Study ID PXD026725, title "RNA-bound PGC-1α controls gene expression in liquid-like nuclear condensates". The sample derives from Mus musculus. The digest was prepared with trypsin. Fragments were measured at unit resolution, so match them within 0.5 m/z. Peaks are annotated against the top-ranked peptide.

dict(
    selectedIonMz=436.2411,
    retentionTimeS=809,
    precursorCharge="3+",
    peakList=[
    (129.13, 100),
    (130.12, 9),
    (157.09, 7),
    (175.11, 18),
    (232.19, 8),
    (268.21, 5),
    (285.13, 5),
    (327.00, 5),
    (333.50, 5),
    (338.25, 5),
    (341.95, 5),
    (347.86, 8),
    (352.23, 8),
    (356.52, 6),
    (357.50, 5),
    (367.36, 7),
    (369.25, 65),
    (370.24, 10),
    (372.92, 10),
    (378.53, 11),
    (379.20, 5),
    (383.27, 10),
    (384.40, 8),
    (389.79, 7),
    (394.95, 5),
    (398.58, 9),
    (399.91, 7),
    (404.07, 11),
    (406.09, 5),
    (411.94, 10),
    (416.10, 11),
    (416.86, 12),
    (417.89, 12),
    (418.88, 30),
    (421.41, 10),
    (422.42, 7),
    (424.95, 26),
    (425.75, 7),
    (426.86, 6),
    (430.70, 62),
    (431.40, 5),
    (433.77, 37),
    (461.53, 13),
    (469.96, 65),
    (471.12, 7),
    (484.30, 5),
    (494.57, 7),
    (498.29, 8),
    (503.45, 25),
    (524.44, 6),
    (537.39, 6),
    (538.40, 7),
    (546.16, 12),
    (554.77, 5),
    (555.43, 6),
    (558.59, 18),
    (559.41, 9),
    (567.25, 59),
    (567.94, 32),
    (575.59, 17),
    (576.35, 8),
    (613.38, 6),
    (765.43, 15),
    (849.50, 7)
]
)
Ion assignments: y(1) +R at 175.11; y(2) +G at 232.19; y(3) +H at 369.25; y(4) +D at 484.30; y(5) +E at 613.38; y(7)++ +PR at 433.77; b(3) +GVK at 285.13; b(6)++ +RPR at 347.86; b(8)++ +ED at 469.96; b(10)++ +HG at 567.25; y(3)-NH3 at 352.23; y(7)-H2O++ at 424.95; b(3)-NH3 at 268.21; a(2) at 129.13; b(10)+++ or y(9)-H2O+++ at 378.53; y(3) M+1 at 370.24
First choice: GVKRPREDHGR (very strong)
Mods: none | Chemical formula: C53H91N23O16 | Share of listed intensity explained: 46% | Backbone bonds with an ion: 7 of 10 | Source protein: Heterogeneous nuclear ribonucleoprotein U (Hnrnpu, Q8VEK3) | Order not fixed by the main ion series: G1-K3, P5-R6